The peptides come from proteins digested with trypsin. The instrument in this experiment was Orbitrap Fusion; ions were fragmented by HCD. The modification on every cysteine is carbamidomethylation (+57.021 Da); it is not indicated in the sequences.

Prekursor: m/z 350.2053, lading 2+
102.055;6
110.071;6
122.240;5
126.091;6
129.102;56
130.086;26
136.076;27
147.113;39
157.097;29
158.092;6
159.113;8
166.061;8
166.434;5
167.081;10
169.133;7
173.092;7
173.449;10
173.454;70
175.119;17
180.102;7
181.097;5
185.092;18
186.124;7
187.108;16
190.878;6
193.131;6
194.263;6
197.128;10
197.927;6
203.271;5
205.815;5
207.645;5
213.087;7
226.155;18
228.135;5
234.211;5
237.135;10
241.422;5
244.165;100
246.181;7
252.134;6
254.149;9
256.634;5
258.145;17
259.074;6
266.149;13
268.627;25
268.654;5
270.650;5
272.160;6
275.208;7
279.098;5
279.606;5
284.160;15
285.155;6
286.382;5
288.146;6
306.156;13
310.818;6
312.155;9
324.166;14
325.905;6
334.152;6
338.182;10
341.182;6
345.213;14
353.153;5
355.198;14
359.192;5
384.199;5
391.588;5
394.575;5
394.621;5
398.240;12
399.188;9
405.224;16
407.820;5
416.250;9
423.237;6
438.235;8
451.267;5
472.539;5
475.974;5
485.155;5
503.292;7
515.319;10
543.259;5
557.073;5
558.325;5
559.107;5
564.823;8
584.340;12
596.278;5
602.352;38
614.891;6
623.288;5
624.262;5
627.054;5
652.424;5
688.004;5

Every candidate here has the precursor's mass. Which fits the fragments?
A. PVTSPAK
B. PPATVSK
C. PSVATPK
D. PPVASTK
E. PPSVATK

Candidate C: PSVATPK. Number of matched b and y ions: 4 for A, 3 for B, 9 for C, 2 for D and 2 for E.

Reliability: 99%
Peaks accounted for:
244.165,y2
129.102,y1-H2O
147.113,y1
602.352,y6
157.097,a2
130.086,y1-NH3
226.155,y2-H2O
185.092,b2
258.145,int. SVA
284.160,b3
345.213,y3
355.198,b4
266.149,b3-H2O
584.340,y6-H2O
398.240,y4-H2O
167.081,b2-H2O
515.319,y5
254.149,int. VAT-H2O
416.250,y4
438.235,b5-H2O
272.160,int. VAT
359.192,int. SVAT